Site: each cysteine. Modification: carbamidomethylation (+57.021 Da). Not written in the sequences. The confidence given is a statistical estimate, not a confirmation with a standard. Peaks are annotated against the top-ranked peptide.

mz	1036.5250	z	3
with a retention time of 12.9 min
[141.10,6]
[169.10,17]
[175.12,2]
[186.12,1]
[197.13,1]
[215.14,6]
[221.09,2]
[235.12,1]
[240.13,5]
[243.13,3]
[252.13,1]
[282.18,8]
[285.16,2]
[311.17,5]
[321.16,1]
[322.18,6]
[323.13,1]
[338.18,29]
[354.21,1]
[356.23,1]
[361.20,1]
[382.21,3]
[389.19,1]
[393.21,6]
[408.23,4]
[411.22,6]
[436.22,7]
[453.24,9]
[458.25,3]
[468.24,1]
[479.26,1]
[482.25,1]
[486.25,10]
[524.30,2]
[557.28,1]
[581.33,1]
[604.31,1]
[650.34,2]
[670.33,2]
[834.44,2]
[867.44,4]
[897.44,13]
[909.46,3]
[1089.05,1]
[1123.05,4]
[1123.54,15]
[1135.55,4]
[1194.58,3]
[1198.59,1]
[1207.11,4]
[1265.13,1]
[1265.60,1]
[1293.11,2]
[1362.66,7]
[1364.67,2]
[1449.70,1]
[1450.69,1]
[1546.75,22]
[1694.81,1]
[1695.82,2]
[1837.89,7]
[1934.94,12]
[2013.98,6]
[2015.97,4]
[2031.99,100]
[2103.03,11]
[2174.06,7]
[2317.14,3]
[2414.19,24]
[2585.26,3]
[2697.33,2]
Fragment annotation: 175.12 y1, 338.18 y2, 897.44 y7, 1123.54 y9, 1194.58 y10, 1265.60 y11, 1362.66 y12, 1449.70 y13, 1546.75 y14, 1837.89 y17, 1934.94 y18, 2031.99 y19, 2103.03 y20, 2174.06 y21, 1123.05 y22^2+, 1207.11 y24^2+, 2697.33 y27, 243.13 b2, 411.22 b4, 524.30 b5, 581.33 b6, 321.16 y2-NH3, 2013.98 y19-H2O, 1198.59 y24-NH3^2+, 322.18 b3-H2O, 393.21 b4-H2O, 215.14 a2, 141.10 internal PA-CO, 169.10 internal PA, 235.12 internal PH, 240.13 internal PAA, 252.13 internal PPG, 282.18 internal LPA, 285.16 internal LGN, 311.17 internal PAAA, 382.21 internal LGNP, 389.19 internal PGPH, 453.24 internal PALGN, 479.26 internal PAAAAP, 486.25 internal PPGPH
Proposed sequence: ELPALGNPAAAAPPGPHPSPAAPEPLAYDYR
P(correct): 99%
Other possibilities: none
Mods: none; Chemical formula: C142H211N37O42; Theoretical neutral mass: 3106.5512 Da; Precursor mass error: +0.6 ppm; Backbone bonds with an ion: 20 of 30; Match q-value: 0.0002; Residues the ladder does not order: E1-L2, P3-A4, P8-A9, G15-H17, P23-E24, P25-D29

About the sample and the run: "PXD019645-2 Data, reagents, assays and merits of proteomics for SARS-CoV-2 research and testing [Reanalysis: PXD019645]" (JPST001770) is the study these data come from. Cleaved with trypsin. Instrument: Orbitrap Fusion Lumos.